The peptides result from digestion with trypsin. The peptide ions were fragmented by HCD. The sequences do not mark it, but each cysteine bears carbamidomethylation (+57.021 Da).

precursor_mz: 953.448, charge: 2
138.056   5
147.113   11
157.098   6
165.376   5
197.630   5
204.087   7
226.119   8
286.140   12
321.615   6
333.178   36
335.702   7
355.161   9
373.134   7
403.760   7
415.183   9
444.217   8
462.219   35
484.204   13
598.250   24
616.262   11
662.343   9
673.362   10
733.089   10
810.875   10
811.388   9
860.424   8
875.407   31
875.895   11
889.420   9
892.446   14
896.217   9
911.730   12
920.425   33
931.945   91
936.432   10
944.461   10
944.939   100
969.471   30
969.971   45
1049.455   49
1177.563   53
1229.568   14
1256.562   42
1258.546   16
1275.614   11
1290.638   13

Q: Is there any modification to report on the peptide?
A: Yes, the peptide is modified: carbamylation on the N-terminus.

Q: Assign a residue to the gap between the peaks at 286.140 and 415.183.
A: Gap of 129.043 observed, consistent with residue mass 129.043 for glutamate (E).

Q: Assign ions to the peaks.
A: 147.113 is y1, 333.178 is y3, 462.219 is y4, 662.343 is y6, 920.425 is y8, 1049.455 is y9, 1177.563 is y10, 1290.638 is y11, 810.875 is y14^2+, 875.407 is y15^2+, 157.098 is b1, 286.140 is b2, 415.183 is b3, 616.262 is b5, 444.217 is y4-H2O, 598.250 is b5-H2O, 969.471 is b8-NH3, 944.461 is precursor-H2O^2+, 944.939 is precursor-NH3^2+, 373.134 is EEN internal

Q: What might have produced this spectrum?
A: [Carbamyl]-IEENSLKEEESIEGEK, 0.99

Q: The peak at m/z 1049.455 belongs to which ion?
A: Ion: y9. m/z: 1049.455. Corresponds to the last 9 residues (EEESIEGEK), charge 1+.

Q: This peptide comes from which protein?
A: Chromodomain-helicase-DNA-binding protein 4 (CHD4, Q14839), residues 1566 to 1581.

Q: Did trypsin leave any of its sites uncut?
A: 1 found, after K7.

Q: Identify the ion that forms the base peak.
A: For m/z 944.939, the assignment is precursor-NH3^2+: the whole peptide after loss of ammonia.